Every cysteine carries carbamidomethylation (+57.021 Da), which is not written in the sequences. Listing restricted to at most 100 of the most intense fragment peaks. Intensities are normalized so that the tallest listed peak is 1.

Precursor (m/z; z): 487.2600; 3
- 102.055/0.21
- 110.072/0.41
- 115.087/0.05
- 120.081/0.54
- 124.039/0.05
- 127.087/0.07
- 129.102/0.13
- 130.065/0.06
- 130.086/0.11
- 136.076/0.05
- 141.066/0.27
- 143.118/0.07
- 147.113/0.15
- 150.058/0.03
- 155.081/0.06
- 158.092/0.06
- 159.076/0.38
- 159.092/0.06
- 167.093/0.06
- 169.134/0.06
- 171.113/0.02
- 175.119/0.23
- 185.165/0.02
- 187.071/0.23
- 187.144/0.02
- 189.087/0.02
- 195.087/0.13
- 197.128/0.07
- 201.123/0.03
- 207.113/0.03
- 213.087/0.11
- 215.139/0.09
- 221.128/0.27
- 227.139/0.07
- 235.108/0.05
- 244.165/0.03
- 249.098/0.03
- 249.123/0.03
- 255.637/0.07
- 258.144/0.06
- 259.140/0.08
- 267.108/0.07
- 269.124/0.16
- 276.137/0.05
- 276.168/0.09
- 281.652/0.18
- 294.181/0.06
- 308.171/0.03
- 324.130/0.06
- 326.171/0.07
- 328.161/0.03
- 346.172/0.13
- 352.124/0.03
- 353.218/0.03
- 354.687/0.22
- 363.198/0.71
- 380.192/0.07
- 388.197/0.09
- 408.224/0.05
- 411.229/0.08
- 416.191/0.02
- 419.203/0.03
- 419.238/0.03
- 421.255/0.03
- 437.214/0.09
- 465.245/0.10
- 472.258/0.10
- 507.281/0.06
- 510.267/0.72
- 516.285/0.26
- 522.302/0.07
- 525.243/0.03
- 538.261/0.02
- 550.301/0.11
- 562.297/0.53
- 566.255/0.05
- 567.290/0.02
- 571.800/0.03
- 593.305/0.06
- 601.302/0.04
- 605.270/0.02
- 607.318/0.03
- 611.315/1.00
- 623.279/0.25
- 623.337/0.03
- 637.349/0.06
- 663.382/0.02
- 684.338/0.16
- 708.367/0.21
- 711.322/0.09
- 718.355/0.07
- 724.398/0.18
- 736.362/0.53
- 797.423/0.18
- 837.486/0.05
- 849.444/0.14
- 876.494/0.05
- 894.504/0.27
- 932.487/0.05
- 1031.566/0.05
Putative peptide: GELEHGLITFSTR
Confidence: 90%
PTMs: none | Elemental formula: C64H102N18O21 | Calculated mass: 1458.7467 Da | Precursor error: +7.9 ppm | Matched intensity: 68% | Backbone bonds with an ion: 10 of 12 | Source protein: Mannan-binding lectin serine protease 1 (MASP1, P48740) | Position in protein: 371-383 | Species: Homo sapiens | Neutral mass: 1458.758 Da
Ion assignments:
  175.12 y1
  276.17 y2
  363.20 y3
  510.27 y4
  255.64 y4 2+
  611.32 y5
  724.40 y6
  837.49 y7
  894.50 y8
  1031.57 y9
  516.29 y9 2+
  637.35 y11 2+
  187.07 b2
  566.26 b5
  623.28 b6
  736.36 b7
  849.44 b8
  158.09 y1-NH3
  259.14 y2-NH3
  346.17 y3-NH3
  593.31 y5-H2O
  876.49 y8-H2O
  507.28 y9-H2O 2+
  571.80 y10-H2O 2+
  605.27 b6-H2O
  718.36 b7-H2O
  932.49 b9-H2O
  159.08 a2
  538.26 a5
  708.37 a7
  143.12 int. GL-CO
  167.09 int. HG-CO
  171.11 int. GL
  187.14 int. IT-CO
  189.09 int. ST
  195.09 int. HG
  197.13 int. IT-H2O
  207.11 int. FS-CO
  215.14 int. IT
  221.13 int. TF-CO
  235.11 int. FS
  249.10 int. EH-H2O
  249.12 int. TF
  267.11 int. EH
  308.17 int. HGL
  324.13 int. EHG
  380.19 int. LEH
  421.26 int. HGLI
  437.21 int. LEHG
  102.06 imm. E
  110.07 imm. H
  120.08 imm. F
Likely also present: M(ox)KPVPDLVPGNFK, charge 3, m/z 486.60; its peaks: y1 147.11, b2 276.14, y2 294.18, y3 408.22, y4 465.25, b4 472.26, y5 562.30, b6 684.34, b7 797.42

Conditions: Species sampled: Homo sapiens. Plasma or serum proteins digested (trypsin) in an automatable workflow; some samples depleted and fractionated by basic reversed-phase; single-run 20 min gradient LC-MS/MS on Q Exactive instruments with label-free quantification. Experimental condition: extract: depleted plasma, basic reversed-phase peptide fraction; fraction: 1. Note that fragmentation was by HCD.